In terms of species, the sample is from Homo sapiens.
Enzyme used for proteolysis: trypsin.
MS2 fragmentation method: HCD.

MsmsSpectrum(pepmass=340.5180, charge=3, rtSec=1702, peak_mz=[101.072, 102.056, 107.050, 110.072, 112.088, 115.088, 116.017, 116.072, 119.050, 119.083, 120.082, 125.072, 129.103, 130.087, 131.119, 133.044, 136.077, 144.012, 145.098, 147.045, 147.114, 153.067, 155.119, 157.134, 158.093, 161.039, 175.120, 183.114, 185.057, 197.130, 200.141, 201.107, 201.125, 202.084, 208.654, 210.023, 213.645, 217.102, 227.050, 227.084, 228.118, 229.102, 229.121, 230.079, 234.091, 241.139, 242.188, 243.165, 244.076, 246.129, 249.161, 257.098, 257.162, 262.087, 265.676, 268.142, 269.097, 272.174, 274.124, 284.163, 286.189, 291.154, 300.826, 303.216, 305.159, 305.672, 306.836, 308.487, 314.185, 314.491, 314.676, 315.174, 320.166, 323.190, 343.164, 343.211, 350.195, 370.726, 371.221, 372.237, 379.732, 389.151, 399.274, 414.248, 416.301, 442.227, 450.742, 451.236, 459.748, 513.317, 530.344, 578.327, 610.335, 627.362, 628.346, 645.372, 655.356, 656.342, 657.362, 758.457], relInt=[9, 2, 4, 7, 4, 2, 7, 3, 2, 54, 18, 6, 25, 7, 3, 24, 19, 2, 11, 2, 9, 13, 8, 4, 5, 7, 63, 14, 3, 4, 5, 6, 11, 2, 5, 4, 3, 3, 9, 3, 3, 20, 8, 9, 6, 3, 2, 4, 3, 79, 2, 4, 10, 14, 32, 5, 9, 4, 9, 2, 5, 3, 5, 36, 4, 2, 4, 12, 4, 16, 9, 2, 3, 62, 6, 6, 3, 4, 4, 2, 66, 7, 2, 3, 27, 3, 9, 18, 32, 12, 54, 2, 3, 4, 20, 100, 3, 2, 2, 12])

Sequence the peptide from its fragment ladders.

Precursor m/z 340.5180 at 3+ works out to 1018.532 Da neutral mass.

From a start of water plus a proton (19.018), the y ions read from the C-terminal end:
y1 175.120: +156.102 = R
y2 303.216: +128.096 = K
y3 416.301: +113.085 = L/I
y4 530.344: +114.043 = N
y5 645.372: +115.028 = D
y6 758.457: +113.085 = L/I
Intact peptide (MH+) less the final y ion: 261.08 = a gap, perhaps C(+57.02) + T, or M(+15.99) + N

Sequence with mass gaps: {261.08}LDNLKR. L stands for leucine or isoleucine, which have the same mass.

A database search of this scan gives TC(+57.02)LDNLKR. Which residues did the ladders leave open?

Gap 261.08 -> TC(+57.02) (261.078)
The whole peptide comes to 1018.523 Da, against 1018.532 measured.

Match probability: 0.99
Matched peaks: 112.088 imm. R-NH3, 133.044 imm. C(cam), 158.093 y1-NH3, 175.120 y1, 200.141 y3-NH3^2+, 201.125 internal LD-CO, 202.084 internal DN-CO, 208.654 y3^2+, 229.121 internal LD, 230.079 internal DN, 234.091 a2, 242.188 internal LK, 244.076 b2-H2O, 246.129 internal C(+57.02)L-CO, 257.162 y4-NH3^2+, 262.087 b2, 265.676 y4^2+, 274.124 internal C(+57.02)L, 286.189 y2-NH3, 303.216 y2, 306.836 y7^3+, 314.185 y5-H2O^2+, 314.676 y5-NH3^2+, 323.190 y5^2+, 343.164 internal LDN, 370.726 y6-H2O^2+, 371.221 y6-NH3^2+, 379.732 y6^2+, 389.151 internal C(+57.02)LD, 399.274 y3-NH3, 416.301 y3, 450.742 y7-H2O^2+, 451.236 y7-NH3^2+, 459.748 y7^2+, 513.317 y4-NH3, 530.344 y4, 627.362 y5-H2O, 628.346 y5-NH3, 645.372 y5, 758.457 y6